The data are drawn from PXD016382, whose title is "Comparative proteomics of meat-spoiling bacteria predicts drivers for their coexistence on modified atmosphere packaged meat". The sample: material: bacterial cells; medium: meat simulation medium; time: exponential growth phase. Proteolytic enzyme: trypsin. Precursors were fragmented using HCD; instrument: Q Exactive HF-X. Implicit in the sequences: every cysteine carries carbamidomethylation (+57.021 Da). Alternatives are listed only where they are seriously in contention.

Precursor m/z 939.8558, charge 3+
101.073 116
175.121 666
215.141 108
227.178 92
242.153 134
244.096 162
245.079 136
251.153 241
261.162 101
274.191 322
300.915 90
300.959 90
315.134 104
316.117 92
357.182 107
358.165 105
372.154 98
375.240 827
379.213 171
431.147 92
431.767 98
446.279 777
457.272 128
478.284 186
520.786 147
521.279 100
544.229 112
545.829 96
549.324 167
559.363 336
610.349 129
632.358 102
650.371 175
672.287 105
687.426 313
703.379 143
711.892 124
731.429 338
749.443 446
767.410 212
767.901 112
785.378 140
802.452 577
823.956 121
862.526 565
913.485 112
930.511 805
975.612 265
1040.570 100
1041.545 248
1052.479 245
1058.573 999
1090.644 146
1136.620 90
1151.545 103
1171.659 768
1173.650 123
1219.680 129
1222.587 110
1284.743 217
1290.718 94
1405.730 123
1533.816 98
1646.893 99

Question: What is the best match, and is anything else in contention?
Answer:
* LHQVATVILDEADQLLQQDQLATVR 99%

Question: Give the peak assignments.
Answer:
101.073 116 imm(Q)
175.121 666 y1
215.141 108 unassigned
227.178 92 int IL
242.153 134 int QL
244.096 162 int DQ
245.079 136 int DE
251.153 241 b2
261.162 101 unassigned
274.191 322 y2
300.915 90 unassigned
300.959 90 unassigned
315.134 104 int ADQ
316.117 92 int DEA
357.182 107 int DQL
358.165 105 int LDE
372.154 98 int QQD
375.240 827 y3
379.213 171 b3
431.147 92 int DEAD
431.767 98 b8²⁺
446.279 777 y4
457.272 128 unassigned
478.284 186 b4
520.786 147 y9-H2O²⁺
521.279 100 y9-NH3²⁺
544.229 112 unassigned
545.829 96 b10²⁺
549.324 167 b5
559.363 336 y5
610.349 129 b11²⁺
632.358 102 b6-H2O
650.371 175 b6
672.287 105 unassigned
687.426 313 y6
703.379 143 b13²⁺
711.892 124 unassigned
731.429 338 b7-H2O
749.443 446 b7
767.410 212 b14²⁺
767.901 112 unassigned
785.378 140 unassigned
802.452 577 y7
823.956 121 b15²⁺
862.526 565 b8
913.485 112 y8-NH3
930.511 805 y8
975.612 265 b9
1040.570 100 y9-H2O
1041.545 248 y9-NH3
1052.479 245 unassigned
1058.573 999 y9
1090.644 146 b10
1136.620 90 unassigned
1151.545 103 unassigned
1171.659 768 y10
1173.650 123 unassigned
1219.680 129 b11
1222.587 110 unassigned
1284.743 217 y11
1290.718 94 b12
1405.730 123 unassigned
1533.816 98 b14
1646.893 99 b15

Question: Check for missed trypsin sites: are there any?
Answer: Missed sites: 0.

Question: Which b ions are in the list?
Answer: b2, b3, b4, b5, b6, b7, b8, b9, b10, b11, b12, b13, b14 and b15.

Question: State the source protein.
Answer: DEAD/DEAH box helicase (RAK27_08325, A0AAW9K1C6, Carnobacterium maltaromaticum), residues 136 to 160.